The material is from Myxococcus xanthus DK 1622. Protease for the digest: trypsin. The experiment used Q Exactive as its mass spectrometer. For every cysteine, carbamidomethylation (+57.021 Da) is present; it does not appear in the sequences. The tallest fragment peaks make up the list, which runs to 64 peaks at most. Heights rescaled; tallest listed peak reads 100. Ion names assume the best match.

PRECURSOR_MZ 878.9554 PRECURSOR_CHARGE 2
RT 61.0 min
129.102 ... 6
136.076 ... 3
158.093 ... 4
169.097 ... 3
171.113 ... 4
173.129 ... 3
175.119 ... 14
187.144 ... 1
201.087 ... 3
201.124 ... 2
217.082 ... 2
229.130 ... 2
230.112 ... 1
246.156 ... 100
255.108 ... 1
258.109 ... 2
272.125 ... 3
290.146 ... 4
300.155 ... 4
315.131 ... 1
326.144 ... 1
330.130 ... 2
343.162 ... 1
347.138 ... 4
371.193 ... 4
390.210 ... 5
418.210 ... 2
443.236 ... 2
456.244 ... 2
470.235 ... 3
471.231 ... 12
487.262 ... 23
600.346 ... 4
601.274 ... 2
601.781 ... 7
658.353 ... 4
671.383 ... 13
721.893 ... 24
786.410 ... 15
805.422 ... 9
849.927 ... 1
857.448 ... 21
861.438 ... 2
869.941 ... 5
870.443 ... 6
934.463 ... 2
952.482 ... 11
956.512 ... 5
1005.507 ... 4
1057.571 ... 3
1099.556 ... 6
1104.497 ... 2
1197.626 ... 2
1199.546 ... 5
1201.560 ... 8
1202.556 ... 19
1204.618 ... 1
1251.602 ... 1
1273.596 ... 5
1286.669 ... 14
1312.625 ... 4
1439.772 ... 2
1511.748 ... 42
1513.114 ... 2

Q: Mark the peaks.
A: 158.093 [y1-NH3], 169.097 [int PA], 173.129 [int SL-CO], 175.119 [y1], 201.087 [int AE], 201.124 [int SL], 229.130 [y2-NH3], 246.156 [y2], 258.109 [int AAD], 300.155 [int LDA], 315.131 [b4], 443.236 [a5], 471.231 [b5], 658.353 [y6], 721.893 [y13++], 805.422 [y7], 869.941 [p-H2O++], 870.443 [p-NH3++], 934.463 [y8], 952.482 [b10], 1005.507 [y9], 1099.556 [b11], 1286.669 [y12], 1511.748 [b15]

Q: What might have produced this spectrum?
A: GAADRPALAEFPSLDAR (99%)
Probable second peptide in the scan: VDDEGNTIKDETDFTVADAIPGSAR [z=3] - 330.130 [b3], 390.210 [y4], 487.262 [y5], 600.346 [y6], 671.383 [y7], 786.410 [y8], 857.448 [y9], 956.512 [y10], 1057.571 [y11]